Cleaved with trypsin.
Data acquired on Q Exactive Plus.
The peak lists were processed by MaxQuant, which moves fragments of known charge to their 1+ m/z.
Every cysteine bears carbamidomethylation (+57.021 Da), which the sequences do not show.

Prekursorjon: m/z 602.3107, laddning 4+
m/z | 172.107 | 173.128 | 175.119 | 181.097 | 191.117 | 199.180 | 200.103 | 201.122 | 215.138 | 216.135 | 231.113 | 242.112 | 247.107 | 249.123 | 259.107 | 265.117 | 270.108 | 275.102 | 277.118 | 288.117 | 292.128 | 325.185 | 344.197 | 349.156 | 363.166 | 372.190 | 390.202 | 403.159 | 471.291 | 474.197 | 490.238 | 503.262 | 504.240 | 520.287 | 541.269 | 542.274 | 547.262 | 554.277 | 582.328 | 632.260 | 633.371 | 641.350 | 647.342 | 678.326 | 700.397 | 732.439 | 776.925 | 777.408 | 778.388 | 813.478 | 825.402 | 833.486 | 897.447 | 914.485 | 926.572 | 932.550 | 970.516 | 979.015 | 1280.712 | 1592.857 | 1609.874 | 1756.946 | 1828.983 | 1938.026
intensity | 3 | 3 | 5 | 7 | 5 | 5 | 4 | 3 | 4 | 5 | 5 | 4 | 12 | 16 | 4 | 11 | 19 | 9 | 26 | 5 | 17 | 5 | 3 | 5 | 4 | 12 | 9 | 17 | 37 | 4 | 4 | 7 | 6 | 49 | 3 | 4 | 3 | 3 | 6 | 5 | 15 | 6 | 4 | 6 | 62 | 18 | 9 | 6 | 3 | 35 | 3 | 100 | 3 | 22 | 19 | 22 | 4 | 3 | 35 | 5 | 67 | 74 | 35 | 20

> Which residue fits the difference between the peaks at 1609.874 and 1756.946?
Taking the difference yields 147.072, in agreement with phenylalanine (F), residue mass 147.068.

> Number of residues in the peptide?
It has 22 residues.

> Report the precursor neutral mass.
Neutral mass = 4 × (m/z − 1.00728) = 2405.214 Da.

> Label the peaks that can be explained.
833.49 [y7] | 1756.95 [y16] | 1609.87 [y15] | 520.29 [y4] | 1280.71 [y11] | 914.49 [y17^2] | 932.55 [y8] | 1938.03 [y18-H2O] | 270.11 [b3-H2O] | 732.44 [y6] | 292.13 [internal YQ] | 249.12 [internal FT] | 633.37 [y5] | 776.93 [y14^2] | 503.26 [y4-NH3] | 231.11 [internal FT-H2O] | 175.12 [y1] | 632.26 [b6-H2O] | 216.14 [internal SK] | 1592.86 [y15-NH3] | 288.12 [b3] | 363.17 [internal YQA] | 200.10 [internal QA] | 172.11 [internal QA-CO] | 201.12 [internal VT] | 173.13 [internal VT-CO]

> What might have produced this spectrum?
GTEYQAFGGSKPNHVTVLPFTR (confident)

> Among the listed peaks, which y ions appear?
y1, y4, y5, y6, y7, y8, y11, y14, y15, y16 and y17.